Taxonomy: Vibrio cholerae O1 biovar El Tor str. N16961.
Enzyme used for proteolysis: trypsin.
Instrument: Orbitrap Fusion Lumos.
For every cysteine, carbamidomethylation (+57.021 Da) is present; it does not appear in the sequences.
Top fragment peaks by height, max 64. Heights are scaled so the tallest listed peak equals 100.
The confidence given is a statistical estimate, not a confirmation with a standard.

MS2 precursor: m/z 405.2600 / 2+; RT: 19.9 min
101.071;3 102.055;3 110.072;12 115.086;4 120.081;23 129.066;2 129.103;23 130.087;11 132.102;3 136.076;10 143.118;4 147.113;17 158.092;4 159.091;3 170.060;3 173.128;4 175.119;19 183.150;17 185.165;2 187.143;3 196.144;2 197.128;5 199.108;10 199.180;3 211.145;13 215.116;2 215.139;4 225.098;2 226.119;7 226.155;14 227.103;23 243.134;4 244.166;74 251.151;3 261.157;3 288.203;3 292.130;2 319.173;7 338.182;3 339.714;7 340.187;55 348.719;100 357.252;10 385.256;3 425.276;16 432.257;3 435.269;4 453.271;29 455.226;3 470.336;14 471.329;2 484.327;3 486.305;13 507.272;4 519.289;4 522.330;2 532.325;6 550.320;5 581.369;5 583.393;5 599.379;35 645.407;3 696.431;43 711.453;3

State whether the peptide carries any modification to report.
No modifications to list.

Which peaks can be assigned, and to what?
- Imm-E, 102.055
- y1-H2O, 129.103
- y1-NH3, 130.087
- y1, 147.113
- a2, 183.150
- int(PE-CO), 199.108
- b2, 211.145
- int(EL-CO), 215.139
- y2-H2O, 226.155
- int(PE), 227.103
- int(EL), 243.134
- y2, 244.166
- y6-H2O++, 339.714
- b3, 340.187
- y6++, 348.719
- y3, 357.252
- a4, 425.276
- b4, 453.271
- y4, 470.336
- y5-H2O, 581.369
- y5, 599.379
- y6, 696.431

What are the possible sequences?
{"LPELLPK": 0.95, "IPELIPK": 0.05}
Leucine and isoleucine cannot be told apart here.
Apparently also in the isolation window: ISHVFLSISGR/3 at m/z 405.90, with y1 175.119, y3 319.173, b3 338.182, y4 432.257, y5 519.289